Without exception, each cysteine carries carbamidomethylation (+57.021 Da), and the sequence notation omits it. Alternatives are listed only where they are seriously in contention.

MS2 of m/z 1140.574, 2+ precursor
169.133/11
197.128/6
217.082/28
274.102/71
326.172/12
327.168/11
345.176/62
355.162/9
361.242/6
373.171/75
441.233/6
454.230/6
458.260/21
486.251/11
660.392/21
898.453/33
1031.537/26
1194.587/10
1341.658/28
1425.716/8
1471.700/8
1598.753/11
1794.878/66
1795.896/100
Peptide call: SEGVIPVEQFYNEQGELTIK
ID confidence: 0.99
Molecular formula: C102H158N24O35; Calculated mass: 2279.1321 Da; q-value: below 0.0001; From protein: Small ribosomal subunit protein bS1 (rpsA, Q9HZ71); Residues: 44-63; Order not shown by the fragments: S1-E2, P6-V7, E8-Q9, N12-Q14, G15-L17, T18-K20
Marked peaks: 361.24 y3; 660.39 y6; 1031.54 y9; 1194.59 y10; 1341.66 y11; 1598.75 y13; 1794.88 y15; 217.08 b2; 274.10 b3; 373.17 b4; 486.25 b5; 355.16 b4-H2O; 345.18 a4; 458.26 a5; 169.13 internal PV-CO; 197.13 internal PV; 454.23 internal PVEQ; 1795.90 y15 13C

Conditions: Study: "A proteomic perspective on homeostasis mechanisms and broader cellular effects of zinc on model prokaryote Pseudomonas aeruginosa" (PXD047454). The sample under study is from Pseudomonas aeruginosa PAO1. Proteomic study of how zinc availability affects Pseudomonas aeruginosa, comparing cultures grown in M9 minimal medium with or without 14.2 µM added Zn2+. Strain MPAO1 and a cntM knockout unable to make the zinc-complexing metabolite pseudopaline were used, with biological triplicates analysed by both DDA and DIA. Conditions of this sample: material: cells; medium: M9 minimal medium; time: 16 h (mid-log phase). Cleavage enzyme: trypsin. Tandem mass spectra were obtained on Q Exactive.